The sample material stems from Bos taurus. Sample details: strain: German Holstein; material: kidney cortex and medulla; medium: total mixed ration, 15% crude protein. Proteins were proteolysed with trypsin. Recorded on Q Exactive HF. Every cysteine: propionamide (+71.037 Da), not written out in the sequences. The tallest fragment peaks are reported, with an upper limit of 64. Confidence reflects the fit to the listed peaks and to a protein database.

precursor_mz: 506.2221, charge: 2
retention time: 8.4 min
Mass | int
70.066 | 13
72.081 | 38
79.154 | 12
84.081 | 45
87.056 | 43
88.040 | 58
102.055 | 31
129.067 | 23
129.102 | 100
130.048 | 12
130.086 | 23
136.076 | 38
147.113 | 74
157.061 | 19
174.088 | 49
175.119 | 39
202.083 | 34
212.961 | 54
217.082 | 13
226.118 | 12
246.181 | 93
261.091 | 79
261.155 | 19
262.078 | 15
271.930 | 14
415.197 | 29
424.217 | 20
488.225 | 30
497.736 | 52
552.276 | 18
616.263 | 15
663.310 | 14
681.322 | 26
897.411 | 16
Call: NSEEQYNK
Probability correct: 0.99
Formula: C41H62N12O18; Monoisotopic mass: 1010.4305 Da; Intensity explained: 47%; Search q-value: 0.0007
Annotation:
mz,ion
129.102,y1-H2O
147.113,y1
174.088,a2
84.081,imm. K-NH3
87.056,a1
136.076,imm. Y
202.083,b2
102.055,imm. E
681.322,y5
130.086,y1-NH3
424.217,y3
261.155,y2
552.276,y4
897.411,y7
663.310,y5-H2O